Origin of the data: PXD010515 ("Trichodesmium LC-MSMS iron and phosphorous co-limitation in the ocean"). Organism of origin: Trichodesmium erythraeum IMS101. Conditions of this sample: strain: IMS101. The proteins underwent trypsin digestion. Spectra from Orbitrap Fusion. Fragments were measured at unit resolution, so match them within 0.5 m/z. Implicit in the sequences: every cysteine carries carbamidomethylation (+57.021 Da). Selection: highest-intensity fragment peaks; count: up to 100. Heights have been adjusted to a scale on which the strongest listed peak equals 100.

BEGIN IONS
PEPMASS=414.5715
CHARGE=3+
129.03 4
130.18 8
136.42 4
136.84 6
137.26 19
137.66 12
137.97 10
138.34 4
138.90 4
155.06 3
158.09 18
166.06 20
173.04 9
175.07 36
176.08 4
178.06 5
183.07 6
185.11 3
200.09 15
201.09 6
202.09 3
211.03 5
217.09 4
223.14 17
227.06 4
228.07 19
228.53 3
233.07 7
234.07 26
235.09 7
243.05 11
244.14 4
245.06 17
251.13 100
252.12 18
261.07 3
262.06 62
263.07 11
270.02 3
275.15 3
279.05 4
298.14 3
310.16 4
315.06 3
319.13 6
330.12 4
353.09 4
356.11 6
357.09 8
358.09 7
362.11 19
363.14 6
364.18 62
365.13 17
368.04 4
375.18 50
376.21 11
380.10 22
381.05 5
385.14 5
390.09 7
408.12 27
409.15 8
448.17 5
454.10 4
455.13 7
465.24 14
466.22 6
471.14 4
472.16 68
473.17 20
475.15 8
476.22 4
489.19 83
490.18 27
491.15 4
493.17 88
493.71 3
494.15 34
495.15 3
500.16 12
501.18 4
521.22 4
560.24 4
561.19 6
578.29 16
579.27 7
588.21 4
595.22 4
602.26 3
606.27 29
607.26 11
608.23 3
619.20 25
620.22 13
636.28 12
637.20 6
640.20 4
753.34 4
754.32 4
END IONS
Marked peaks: 175.07 is y1 +R | 262.06 is y2 +S | 375.18 is y3 +L | 489.19 is y4 +N | 636.28 is y5 +F | 251.13 is b2 +IH | 364.18 is b3 +L | 493.17 is b4 +E | 606.27 is b5 +L | 753.34 is b6 +F | 472.16 is y4-NH3 | 233.07 is b2-H2O | 475.15 is b4-H2O | 223.14 is a2 | 465.24 is a4 | 245.06 is y2-NH3 or y4 2+ | 365.13 is b3 M+1 | 376.21 is y3 M+1 | 473.17 is y4-NH3 M+1 | 490.18 is y4 M+1 | 607.26 is b5 M+1 | 637.20 is y5 M+1
Candidate sequences:
- IHLELFNLSR [99%]
Modifications: none
Explained intensity: 54%
Bond coverage: 8 of 9
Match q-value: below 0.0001
Protein: 4-hydroxy-tetrahydrodipicolinate synthase (dapA, Q118P2)
Residues: 235-244
Species: Trichodesmium erythraeum
Measured neutral mass: 1240.693 Da
Order taken from the database: I1-H2